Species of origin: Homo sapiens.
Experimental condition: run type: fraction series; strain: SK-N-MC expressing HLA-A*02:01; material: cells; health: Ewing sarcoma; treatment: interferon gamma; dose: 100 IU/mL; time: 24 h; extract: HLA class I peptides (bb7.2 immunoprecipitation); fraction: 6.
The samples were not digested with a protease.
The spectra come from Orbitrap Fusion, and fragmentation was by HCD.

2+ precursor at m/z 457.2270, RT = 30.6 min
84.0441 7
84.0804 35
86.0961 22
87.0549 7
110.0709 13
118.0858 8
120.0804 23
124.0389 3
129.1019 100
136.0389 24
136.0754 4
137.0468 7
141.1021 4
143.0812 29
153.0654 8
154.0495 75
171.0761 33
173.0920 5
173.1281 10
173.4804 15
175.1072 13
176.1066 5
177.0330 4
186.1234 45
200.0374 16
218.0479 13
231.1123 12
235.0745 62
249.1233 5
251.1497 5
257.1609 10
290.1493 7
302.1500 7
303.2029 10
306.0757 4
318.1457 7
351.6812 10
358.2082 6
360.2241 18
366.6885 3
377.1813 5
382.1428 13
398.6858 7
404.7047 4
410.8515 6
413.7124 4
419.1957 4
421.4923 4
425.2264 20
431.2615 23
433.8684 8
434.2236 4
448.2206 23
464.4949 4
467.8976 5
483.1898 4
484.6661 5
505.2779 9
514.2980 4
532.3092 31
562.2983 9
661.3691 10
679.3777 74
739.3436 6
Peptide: SM[Oxidation]FTAGKGV
Confidence: very high, 99%
Formula: C39H64N10O13S
Calculated mass: 912.4375 Da
Mass error: +2.1 ppm
Bond coverage: 8 of 8
Protein: C-myc promoter-binding protein (DENND4A, Q7Z401)
Residues: 1322-1330
Neutral mass: 912.439 Da
Order not fixed by the main ion series: none
Labelled peaks:
immonium K-NH3	84.0804
y1	118.0858
immonium F	120.0804
b2-CH4SO	171.0761
y2	175.1072
b2	235.0745
internal AGK	257.1609
y3	303.2029
b3-CH4SO	318.1457
internal TAGK	358.2082
y4	360.2241
internal FTAG	377.1813
b3	382.1428
b8^2	398.6858
y8-H2O^2	404.7047
y8^2	413.7124
parent-CH4SO^2	425.2264
y5	431.2615
parent-H2O^2	448.2206
b4	483.1898
y6-H2O	514.2980
y6	532.3092
y7-H2O	661.3691
y7	679.3777
b7	739.3436